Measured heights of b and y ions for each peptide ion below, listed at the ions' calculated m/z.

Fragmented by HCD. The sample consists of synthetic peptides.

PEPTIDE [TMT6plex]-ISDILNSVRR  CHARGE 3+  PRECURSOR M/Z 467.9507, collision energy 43
175.119=46 y1
215.648=2 y3 2+
259.164=4 y4 2+
316.185=3 y5 2+
331.220=2 y2
343.254=11 b1
372.727=6 y6 2+
429.269=20 y7 2+
430.288=10 y3
486.783=1 y8 2+
517.320=3 y4
530.299=5 y9 2+
545.313=100 b3
631.363=4 y5
658.397=14 b4
744.448=2 y6
771.481=2 b5

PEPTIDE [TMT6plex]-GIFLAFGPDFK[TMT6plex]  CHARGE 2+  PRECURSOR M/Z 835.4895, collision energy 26
287.192=8 b1
376.276=17 y1
400.276=34 b2
523.344=100 y2
547.344=28 b3
635.855=1 y9 2+
638.371=1 y3
660.428=46 b4
731.465=55 b5
735.424=26 y4
792.445=59 y5
878.534=45 b6
935.555=20 b7
939.514=38 y6
1010.551=31 y7
1123.635=12 y8
1147.635=43 b9
1270.703=16 y9
1383.787=2 y10

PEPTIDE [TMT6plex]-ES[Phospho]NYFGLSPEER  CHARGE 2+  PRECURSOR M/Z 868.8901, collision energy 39
175.119=100 y1
304.162=87 y2
359.213=63 b1
433.204=3 y3
530.257=37 y4
617.289=17 y5
730.373=6 y6
787.394=19 y7
803.317=6 b4
934.463=17 y8
1097.526=7 y9

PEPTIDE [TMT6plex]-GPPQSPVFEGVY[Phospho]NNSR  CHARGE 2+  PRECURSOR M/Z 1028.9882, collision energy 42
175.119=26 y1
262.151=17 y2
287.192=100 b1
376.194=12 y3
384.244=31 b2
490.237=9 y4
609.356=33 b4
696.388=37 b5
733.266=6 y5
793.441=2 b6
832.335=2 y6
889.356=24 y7
892.509=13 b7
1039.577=6 b8
1165.467=7 y9
1168.620=5 b9
1225.641=7 b10
1361.589=11 y11
1448.621=3 y12

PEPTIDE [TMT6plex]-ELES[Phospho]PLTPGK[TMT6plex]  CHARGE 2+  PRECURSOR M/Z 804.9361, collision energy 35
359.213=44 b1
376.276=19 y1
433.297=6 y2
472.297=24 b2
530.350=100 y3
601.339=21 b3
631.398=19 y4
744.482=3 y5
841.534=21 y6

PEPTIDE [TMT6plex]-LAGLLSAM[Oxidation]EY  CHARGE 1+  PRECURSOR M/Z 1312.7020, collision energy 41
343.254=44 b1
414.291=39 b2
471.313=100 b3
584.397=60 b4
697.481=23 b5
784.513=15 b6
855.550=3 b7

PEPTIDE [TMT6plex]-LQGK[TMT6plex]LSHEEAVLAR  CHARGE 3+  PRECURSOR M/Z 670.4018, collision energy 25
175.119=100 y1
343.254=47 b1
359.240=10 y3
443.300=25 b4 2+
458.309=8 y4
471.313=17 b2
499.842=42 b5 2+
529.346=48 y5
543.358=57 b6 2+
611.887=51 b7 2+
658.388=39 y6
676.409=62 b8 2+
740.930=72 b9 2+
741.435=65 y11 2+
769.946=28 y12 2+
776.448=45 b10 2+
787.431=35 y7
825.983=68 b11 2+
833.976=71 y13 2+
882.525=45 b12 2+
918.043=84 b13 2+
924.490=28 y8
1011.522=32 y9
1124.606=13 y10

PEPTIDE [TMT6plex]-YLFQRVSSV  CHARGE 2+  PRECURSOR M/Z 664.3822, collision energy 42
118.086=9 y1
205.118=20 y2
292.150=3 y3
391.219=8 y4
393.234=72 b1
468.269=5 y8 2+
469.276=28 b5 2+
506.318=100 b2
518.811=3 b6 2+
547.320=12 y5
562.327=5 b7 2+
605.843=8 b8 2+
653.386=79 b3
675.378=7 y6
781.445=31 b4
822.447=17 y7
935.531=23 y8

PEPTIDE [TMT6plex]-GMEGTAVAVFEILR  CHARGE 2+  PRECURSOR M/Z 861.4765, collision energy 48
175.119=100 y1
287.192=62 b1
288.203=19 y2
401.287=29 y3
418.232=30 b2
530.330=5 y4
547.275=28 b3
604.296=18 b4
705.344=42 b5
776.381=93 b6
875.449=42 b7
946.487=43 b8
1017.609=4 y9
1045.555=9 b9
1118.657=1 y10
1175.678=5 y11
1192.623=2 b10
1304.721=1 y12

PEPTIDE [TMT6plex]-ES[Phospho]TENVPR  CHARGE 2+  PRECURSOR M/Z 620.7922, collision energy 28
175.119=31 y1
272.172=100 y2
359.213=26 b1
371.240=27 y3
485.283=45 y4
526.211=24 b2
614.326=17 y5
715.373=66 y6
756.301=29 b4
870.344=18 b5
969.413=48 b6

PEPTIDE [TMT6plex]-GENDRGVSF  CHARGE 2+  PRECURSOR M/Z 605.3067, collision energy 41
166.086=37 y1
253.118=37 y2
287.192=14 b1
401.206=37 b5 2+
416.234=28 b2
429.717=16 b6 2+
479.251=10 b7 2+
522.767=13 b8 2+
530.277=34 b3
565.309=75 y5
645.304=100 b4
680.336=10 y6
794.379=22 y7
923.422=5 y8

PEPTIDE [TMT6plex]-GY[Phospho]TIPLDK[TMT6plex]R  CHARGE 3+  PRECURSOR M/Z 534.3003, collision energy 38
175.119=8 y1
266.692=100 y2 2+
287.192=2 b1
324.206=6 y3 2+
429.274=23 y5 2+
485.816=2 y6 2+
530.221=4 b2
532.377=5 y2
631.269=12 b3
713.891=6 b8 2+
744.353=14 b4
857.541=4 y5
954.490=1 b6
1069.517=10 b7